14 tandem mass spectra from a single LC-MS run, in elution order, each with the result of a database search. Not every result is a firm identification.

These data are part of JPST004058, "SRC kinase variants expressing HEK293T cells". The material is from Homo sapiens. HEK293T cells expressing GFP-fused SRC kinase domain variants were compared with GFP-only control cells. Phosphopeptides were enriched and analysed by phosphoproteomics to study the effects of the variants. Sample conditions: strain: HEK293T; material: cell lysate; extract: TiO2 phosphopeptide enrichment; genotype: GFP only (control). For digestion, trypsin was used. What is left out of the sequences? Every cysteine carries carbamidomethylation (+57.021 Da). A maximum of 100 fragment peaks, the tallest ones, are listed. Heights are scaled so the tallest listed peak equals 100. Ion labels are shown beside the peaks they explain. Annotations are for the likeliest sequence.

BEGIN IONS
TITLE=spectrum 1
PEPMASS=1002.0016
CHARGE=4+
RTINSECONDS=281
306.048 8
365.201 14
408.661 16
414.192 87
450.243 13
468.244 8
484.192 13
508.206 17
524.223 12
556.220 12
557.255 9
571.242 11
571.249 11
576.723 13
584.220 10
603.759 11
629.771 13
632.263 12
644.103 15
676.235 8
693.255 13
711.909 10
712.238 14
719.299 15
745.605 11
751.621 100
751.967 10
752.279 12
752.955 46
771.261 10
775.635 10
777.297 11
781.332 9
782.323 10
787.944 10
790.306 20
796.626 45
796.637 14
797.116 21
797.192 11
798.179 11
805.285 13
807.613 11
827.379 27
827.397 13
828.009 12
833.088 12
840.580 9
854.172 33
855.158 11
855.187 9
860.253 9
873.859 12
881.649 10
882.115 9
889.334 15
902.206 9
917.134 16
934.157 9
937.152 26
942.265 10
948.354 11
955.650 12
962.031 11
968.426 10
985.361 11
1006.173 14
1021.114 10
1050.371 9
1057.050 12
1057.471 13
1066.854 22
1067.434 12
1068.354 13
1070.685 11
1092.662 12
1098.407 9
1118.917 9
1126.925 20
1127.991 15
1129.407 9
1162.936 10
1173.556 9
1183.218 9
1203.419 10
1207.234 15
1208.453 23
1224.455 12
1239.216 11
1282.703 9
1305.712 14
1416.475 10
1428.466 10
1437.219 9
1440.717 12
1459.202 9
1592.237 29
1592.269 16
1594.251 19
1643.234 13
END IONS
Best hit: no reliable match
Neutral mass: 4003.977 Da

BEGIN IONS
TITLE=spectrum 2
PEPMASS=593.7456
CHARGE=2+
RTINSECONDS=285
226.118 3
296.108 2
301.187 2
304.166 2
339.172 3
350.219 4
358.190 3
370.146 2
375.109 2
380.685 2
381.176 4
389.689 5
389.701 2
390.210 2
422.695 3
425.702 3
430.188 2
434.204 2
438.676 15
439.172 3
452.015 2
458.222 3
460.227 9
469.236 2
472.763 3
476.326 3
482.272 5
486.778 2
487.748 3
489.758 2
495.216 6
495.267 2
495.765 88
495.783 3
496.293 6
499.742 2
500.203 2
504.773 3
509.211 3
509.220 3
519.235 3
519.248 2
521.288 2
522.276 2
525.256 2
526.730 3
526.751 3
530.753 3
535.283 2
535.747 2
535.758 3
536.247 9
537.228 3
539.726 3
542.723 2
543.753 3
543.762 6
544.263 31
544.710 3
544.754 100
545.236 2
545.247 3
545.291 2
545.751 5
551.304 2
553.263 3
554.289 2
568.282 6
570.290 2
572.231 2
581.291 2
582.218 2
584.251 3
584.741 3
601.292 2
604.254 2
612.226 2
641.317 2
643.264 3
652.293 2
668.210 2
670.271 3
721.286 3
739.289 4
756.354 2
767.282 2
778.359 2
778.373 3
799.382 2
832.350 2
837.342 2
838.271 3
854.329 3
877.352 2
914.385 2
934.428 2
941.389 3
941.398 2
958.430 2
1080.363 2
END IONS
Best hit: no reliable match
Neutral mass: 1185.477 Da

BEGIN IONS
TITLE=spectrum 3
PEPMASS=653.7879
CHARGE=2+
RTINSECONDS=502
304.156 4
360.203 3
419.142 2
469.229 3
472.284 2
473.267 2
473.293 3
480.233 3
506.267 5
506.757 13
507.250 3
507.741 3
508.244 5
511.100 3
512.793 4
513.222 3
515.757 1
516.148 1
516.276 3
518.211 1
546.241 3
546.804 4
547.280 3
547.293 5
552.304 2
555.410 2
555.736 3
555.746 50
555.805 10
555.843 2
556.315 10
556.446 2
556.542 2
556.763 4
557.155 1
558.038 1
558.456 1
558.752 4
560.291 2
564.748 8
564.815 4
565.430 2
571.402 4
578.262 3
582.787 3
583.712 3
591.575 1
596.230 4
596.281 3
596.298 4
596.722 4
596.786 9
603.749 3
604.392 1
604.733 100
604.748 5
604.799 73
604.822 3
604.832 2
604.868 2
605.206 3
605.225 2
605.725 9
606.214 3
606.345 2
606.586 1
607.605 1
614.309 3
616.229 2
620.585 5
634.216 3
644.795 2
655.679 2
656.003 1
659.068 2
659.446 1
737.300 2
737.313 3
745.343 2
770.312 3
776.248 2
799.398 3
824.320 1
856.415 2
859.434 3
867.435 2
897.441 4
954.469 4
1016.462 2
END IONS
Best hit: none found
Neutral mass: 1305.561 Da

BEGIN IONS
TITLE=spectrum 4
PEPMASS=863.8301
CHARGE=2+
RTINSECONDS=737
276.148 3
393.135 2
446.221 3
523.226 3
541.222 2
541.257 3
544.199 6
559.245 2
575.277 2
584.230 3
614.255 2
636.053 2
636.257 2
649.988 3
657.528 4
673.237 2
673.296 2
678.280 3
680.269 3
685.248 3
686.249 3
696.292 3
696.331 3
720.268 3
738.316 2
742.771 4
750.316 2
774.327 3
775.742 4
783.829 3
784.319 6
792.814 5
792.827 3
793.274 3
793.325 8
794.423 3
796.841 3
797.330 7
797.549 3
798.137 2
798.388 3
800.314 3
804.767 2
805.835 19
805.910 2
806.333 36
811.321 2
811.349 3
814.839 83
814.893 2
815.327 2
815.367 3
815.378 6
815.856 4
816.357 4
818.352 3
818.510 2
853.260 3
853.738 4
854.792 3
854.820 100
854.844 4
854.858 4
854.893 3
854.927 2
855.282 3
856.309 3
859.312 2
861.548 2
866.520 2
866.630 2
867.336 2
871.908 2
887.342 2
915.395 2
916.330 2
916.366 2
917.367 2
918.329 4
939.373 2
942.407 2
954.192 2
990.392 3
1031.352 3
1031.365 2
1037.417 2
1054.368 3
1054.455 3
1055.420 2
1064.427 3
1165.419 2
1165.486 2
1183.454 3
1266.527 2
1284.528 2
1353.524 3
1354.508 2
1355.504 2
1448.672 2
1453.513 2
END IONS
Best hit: no reliable match
Neutral mass: 1725.646 Da

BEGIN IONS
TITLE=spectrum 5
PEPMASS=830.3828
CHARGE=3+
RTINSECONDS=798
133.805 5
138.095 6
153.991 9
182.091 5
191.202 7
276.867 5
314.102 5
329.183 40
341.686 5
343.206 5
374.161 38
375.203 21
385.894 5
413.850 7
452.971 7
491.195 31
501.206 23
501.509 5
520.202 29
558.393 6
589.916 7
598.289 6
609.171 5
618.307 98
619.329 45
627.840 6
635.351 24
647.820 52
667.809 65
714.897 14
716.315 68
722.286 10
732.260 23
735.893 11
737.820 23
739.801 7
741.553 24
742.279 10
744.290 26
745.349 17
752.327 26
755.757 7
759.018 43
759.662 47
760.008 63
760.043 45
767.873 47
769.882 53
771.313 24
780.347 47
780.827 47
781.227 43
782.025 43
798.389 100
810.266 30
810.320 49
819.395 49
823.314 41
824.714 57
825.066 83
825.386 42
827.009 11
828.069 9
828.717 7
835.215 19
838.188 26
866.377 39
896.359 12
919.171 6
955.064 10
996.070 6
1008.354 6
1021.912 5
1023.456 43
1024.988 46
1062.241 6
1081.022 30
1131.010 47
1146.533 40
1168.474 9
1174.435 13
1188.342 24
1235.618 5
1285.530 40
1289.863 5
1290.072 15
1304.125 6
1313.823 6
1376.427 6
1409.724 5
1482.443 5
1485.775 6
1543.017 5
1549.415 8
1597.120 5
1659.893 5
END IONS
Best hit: unassigned
Neutral mass: 2488.127 Da

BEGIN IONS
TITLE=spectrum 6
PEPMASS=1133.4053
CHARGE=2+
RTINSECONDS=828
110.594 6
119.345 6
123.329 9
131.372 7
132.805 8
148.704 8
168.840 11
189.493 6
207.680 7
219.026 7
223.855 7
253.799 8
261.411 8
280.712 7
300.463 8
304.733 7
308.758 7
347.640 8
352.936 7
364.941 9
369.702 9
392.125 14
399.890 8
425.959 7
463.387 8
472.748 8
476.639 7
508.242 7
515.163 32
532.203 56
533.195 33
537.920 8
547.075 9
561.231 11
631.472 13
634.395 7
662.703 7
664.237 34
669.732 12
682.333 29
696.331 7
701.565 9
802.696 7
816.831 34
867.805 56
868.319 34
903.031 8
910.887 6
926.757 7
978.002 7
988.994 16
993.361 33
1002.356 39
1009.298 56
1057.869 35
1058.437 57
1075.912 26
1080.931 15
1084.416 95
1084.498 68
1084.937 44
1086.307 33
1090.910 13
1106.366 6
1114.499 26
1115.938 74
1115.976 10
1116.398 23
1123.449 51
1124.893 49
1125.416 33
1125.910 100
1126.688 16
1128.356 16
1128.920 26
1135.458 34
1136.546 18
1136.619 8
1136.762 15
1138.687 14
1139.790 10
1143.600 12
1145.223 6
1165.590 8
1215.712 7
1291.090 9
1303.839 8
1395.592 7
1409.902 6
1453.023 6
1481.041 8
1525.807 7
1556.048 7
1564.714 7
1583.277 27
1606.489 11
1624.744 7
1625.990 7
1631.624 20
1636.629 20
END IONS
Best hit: none found
Neutral mass: 2264.796 Da

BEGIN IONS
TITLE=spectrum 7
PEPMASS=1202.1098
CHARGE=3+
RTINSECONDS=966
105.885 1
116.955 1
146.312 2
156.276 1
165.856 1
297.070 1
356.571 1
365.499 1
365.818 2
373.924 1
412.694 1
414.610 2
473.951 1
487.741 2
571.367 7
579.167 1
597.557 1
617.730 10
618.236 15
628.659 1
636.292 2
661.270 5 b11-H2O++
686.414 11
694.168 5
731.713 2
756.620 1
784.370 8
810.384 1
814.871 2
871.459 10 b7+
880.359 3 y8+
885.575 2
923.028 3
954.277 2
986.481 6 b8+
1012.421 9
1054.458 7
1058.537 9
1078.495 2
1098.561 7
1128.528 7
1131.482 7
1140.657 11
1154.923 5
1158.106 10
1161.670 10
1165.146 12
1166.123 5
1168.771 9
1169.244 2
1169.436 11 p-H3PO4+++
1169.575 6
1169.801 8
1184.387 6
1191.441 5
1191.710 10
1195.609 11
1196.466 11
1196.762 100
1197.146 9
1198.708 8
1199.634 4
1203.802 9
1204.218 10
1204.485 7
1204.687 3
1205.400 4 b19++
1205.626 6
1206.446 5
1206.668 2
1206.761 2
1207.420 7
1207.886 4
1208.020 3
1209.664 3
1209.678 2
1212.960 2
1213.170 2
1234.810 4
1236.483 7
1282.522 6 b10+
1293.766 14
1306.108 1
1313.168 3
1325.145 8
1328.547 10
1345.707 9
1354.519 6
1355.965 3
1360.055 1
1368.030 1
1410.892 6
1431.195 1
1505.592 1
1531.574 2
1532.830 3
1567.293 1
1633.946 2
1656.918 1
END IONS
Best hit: QKIEKEDDS[Phospho]EGEES[Phospho]EEEEEGEEEGSESESR, 0.10; or QKIEKEDDSEGEESEEEEEGEEEGS[Phospho]ES[Phospho]ESR, 0.05; or QKIEKEDDSEGEESEEEEEGEEEGS[Phospho]ESES[Phospho]R, 0.05; or QKIEKEDDSEGEESEEEEEGEEEGSES[Phospho]ES[Phospho]R, 0.05
Positional isomers that this scan does not fully resolve.
Neutral mass: 3603.308 Da

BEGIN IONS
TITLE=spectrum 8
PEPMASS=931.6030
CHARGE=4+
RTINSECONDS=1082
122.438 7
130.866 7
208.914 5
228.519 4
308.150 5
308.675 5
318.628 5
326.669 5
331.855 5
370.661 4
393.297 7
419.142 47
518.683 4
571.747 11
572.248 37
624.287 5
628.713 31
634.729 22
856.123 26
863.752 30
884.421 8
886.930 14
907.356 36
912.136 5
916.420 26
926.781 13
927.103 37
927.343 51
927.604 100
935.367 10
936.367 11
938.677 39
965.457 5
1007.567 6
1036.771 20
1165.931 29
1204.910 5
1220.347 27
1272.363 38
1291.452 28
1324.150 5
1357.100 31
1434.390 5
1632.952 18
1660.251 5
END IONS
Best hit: no confident match
Neutral mass: 3722.383 Da

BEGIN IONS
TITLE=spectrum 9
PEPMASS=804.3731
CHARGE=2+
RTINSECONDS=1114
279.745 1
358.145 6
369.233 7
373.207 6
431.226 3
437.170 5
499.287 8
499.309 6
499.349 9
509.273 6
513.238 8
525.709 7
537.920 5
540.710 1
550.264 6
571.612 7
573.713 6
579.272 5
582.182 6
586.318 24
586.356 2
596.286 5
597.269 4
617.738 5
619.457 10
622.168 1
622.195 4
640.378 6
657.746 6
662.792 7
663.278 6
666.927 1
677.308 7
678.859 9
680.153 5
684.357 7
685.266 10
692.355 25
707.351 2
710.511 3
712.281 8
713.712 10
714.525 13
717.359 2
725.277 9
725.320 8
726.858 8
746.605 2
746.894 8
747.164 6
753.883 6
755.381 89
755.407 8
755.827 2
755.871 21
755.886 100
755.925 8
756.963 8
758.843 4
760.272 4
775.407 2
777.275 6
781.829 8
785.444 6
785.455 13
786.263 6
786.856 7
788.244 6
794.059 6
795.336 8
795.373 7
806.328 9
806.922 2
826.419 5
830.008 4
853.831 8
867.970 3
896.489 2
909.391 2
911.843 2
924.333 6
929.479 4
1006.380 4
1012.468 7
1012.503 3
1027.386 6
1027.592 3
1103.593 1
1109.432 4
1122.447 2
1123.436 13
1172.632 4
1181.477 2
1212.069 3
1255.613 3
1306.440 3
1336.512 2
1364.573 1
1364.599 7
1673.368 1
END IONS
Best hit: no peptide assigned
Neutral mass: 1606.732 Da

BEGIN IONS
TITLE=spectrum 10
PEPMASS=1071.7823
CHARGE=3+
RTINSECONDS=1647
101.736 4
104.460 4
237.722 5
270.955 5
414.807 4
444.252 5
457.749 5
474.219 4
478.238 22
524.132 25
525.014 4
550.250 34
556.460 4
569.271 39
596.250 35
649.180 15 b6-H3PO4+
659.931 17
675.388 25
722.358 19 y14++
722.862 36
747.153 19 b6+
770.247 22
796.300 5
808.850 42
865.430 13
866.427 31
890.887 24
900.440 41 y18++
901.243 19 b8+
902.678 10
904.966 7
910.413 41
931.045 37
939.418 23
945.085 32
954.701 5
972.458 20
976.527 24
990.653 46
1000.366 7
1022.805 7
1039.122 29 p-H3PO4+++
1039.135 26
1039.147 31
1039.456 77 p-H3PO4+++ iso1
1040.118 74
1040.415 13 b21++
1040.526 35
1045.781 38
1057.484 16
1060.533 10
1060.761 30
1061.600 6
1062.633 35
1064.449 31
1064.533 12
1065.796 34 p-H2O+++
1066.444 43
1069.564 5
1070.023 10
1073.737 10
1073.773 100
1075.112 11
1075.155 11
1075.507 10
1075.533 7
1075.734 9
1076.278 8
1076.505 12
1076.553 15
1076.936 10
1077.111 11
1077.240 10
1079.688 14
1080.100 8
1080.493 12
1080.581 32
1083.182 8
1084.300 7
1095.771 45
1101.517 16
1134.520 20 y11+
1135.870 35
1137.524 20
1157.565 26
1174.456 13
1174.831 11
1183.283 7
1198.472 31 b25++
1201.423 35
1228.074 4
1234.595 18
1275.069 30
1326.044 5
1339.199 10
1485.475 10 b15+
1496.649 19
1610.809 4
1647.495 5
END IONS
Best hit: S[Phospho]HMSGS[Phospho]PGPGGSNTAPSTPVIGGSDKPGMEEK, 0.40; or S[Phospho]HMS[Phospho]GSPGPGGSNTAPSTPVIGGSDKPGMEEK, 0.20
Positional isomers that this scan does not fully resolve.
Neutral mass: 3212.325 Da

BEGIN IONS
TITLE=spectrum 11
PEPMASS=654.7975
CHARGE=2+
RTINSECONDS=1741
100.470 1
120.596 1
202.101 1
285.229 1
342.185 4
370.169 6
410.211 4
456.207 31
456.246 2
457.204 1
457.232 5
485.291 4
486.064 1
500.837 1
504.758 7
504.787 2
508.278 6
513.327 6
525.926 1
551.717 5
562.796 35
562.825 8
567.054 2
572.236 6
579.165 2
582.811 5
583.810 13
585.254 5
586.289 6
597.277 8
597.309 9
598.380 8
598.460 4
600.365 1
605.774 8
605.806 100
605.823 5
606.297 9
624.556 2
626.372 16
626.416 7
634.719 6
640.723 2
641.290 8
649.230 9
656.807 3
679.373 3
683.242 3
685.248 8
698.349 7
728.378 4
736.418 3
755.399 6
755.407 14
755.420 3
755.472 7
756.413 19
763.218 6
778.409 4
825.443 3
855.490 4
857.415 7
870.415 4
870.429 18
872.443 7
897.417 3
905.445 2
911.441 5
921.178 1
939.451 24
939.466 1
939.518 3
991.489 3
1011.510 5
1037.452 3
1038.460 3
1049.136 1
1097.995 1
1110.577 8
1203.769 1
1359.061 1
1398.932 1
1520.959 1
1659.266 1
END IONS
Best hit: unassigned
Neutral mass: 1307.580 Da

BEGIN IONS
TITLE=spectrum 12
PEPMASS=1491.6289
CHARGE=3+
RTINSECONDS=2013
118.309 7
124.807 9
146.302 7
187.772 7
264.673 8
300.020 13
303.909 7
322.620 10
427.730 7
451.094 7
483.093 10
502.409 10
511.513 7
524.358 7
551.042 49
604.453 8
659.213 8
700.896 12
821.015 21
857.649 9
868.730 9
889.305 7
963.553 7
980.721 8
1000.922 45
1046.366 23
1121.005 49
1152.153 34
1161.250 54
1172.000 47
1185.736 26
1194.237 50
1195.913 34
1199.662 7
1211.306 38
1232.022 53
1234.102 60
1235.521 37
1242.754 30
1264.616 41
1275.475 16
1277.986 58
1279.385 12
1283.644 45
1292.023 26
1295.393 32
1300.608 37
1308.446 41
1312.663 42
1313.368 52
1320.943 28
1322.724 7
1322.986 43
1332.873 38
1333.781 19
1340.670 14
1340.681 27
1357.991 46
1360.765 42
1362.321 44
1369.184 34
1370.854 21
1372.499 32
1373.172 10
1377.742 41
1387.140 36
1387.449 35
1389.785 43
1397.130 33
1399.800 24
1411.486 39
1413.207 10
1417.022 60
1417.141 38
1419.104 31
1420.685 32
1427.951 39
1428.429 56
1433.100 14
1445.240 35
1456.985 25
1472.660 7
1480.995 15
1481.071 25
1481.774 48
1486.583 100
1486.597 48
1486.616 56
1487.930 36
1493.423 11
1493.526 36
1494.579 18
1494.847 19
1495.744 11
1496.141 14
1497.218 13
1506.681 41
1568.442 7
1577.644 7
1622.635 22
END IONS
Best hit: unknown
Neutral mass: 4471.865 Da

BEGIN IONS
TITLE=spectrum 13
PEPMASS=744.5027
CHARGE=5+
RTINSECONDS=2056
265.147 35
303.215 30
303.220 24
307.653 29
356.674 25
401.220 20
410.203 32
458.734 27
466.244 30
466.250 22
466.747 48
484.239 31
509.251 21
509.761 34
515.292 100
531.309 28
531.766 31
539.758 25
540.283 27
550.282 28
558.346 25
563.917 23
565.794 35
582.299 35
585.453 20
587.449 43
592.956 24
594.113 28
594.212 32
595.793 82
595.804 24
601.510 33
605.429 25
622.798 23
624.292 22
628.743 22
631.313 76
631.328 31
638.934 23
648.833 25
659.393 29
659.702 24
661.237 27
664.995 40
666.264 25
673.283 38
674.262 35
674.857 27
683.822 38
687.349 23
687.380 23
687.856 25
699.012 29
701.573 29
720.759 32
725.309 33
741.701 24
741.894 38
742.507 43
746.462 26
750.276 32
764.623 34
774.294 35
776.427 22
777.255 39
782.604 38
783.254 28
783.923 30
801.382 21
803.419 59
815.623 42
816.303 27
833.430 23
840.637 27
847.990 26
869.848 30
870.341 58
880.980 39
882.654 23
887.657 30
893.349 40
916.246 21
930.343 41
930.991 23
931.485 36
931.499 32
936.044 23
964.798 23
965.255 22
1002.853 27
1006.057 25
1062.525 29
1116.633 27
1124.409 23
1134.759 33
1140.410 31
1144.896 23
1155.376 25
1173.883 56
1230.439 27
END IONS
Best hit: no confident match
Neutral mass: 3717.477 Da

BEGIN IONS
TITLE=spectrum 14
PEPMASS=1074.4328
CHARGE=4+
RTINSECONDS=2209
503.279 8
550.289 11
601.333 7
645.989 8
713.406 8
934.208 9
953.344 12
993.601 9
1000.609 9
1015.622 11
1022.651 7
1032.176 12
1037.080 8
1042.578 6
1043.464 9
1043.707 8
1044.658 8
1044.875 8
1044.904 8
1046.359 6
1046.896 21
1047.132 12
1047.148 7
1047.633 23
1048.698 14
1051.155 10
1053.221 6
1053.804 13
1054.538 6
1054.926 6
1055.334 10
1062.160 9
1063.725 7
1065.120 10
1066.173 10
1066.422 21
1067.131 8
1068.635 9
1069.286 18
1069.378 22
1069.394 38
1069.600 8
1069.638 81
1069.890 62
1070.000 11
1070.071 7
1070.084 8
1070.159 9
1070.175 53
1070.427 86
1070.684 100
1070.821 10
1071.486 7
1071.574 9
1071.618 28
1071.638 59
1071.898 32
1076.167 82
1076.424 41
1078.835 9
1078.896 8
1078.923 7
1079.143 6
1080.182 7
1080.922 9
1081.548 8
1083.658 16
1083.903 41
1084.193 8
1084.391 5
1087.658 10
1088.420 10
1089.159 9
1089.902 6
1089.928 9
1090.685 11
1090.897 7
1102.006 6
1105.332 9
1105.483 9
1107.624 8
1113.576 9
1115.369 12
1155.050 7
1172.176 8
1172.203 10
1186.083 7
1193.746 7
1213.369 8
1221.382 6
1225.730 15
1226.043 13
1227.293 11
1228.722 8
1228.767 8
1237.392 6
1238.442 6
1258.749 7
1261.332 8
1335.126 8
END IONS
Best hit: unknown
Neutral mass: 4293.702 Da